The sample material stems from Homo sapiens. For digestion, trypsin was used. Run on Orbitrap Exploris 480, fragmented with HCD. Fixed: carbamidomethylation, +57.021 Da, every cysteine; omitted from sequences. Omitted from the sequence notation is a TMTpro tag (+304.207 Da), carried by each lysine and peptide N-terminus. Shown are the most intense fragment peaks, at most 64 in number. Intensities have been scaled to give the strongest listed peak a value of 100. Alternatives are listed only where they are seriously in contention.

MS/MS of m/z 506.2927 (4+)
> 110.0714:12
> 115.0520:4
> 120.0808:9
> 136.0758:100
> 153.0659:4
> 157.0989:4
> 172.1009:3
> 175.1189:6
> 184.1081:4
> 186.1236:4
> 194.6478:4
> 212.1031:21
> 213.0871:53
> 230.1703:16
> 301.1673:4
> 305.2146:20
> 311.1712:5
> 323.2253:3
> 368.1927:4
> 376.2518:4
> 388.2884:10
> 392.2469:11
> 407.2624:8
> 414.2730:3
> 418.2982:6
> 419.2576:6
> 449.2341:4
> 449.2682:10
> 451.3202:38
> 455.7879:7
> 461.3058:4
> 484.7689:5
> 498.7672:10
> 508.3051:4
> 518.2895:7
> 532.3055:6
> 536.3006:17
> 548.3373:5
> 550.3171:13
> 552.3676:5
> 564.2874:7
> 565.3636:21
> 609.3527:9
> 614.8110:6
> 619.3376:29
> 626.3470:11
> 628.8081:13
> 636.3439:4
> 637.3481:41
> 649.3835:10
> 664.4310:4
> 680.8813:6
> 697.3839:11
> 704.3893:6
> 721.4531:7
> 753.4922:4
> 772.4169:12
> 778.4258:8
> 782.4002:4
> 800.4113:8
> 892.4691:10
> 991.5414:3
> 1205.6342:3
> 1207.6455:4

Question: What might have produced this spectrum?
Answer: SGSLENVPNVGVNK
Confidence: high
Alternatives: none close

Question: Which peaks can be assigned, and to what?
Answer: tag ion = 305.2146, int(NVP) = 311.1712, int(PNVG) = 368.1927, b1 = 392.2469, b2 = 449.2682, y1 = 451.3202, a3 = 508.3051, b3-H2O = 518.2895, b3 = 536.3006, y2-NH3 = 548.3373, y2 = 565.3636, b4 = 649.3835, y3 = 664.4310, y4 = 721.4531, b5 = 778.4258, b6 = 892.4691, b7 = 991.5414

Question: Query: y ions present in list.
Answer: y1, y2, y3 and y4.

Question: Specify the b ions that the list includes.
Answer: b1, b2, b3, b4, b5, b6 and b7.